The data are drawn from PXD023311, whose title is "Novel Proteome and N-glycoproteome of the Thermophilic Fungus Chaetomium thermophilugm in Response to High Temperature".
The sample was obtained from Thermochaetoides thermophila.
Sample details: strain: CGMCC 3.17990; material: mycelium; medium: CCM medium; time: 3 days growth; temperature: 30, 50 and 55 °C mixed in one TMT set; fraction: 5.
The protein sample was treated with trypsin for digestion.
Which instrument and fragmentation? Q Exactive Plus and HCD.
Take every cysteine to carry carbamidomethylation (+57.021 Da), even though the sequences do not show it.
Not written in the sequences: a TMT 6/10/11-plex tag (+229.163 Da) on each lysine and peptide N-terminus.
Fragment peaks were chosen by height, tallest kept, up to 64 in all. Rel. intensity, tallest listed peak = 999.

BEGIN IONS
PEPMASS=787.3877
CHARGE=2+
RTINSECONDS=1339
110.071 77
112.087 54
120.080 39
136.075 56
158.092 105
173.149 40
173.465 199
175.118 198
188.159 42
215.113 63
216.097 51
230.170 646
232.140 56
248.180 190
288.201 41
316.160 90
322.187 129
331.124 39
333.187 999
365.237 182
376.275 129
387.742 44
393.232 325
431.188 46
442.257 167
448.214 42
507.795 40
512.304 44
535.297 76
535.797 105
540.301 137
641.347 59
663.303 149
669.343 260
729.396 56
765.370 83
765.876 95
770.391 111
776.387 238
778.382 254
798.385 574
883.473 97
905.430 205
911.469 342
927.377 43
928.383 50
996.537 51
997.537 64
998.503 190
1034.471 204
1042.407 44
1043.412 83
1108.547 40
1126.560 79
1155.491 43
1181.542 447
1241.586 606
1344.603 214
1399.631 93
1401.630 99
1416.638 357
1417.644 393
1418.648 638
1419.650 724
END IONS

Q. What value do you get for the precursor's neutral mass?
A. 1572.761 Da, from (m/z − 1.00728) × 2.

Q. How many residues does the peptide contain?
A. The peptide is 11 residues long.

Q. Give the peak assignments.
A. {"y1 +R": 175.12, "y2 +G": 232.14, "y3 +T": 333.19, "y4 +D": 448.21, "y6 +SQ": 663.30, "y7 +I": 776.39, "y8 +E": 905.43, "y9 +E": 1034.47, "y10 +F": 1181.54, "b1 +Y": 393.23, "b2 +F": 540.30, "b3 +E": 669.34, "b4 +E": 798.39, "b5 +I": 911.47, "b6 +S": 998.50, "b7 +Q": 1126.56, "b8 +D": 1241.59, "y1-NH3": 158.09, "y2-NH3": 215.11, "y3-NH3": 316.16, "y4-NH3": 431.19, "b7-H2O": 1108.55, "a1": 365.24, "a2": 512.30, "a3": 641.35, "a4": 770.39, "a5": 883.47, "prec-H2O++": 778.38, "internal SQ": 216.10, "internal SQD": 331.12, "immonium R-NH3": 112.09, "immonium F": 120.08, "immonium Y": 136.08, "tag ion": 230.17}

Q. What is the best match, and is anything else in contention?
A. YFEEISQDTGR (high)

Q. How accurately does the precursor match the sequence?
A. The mass error is -0.9 ppm, as the calculated m/z is 787.3884.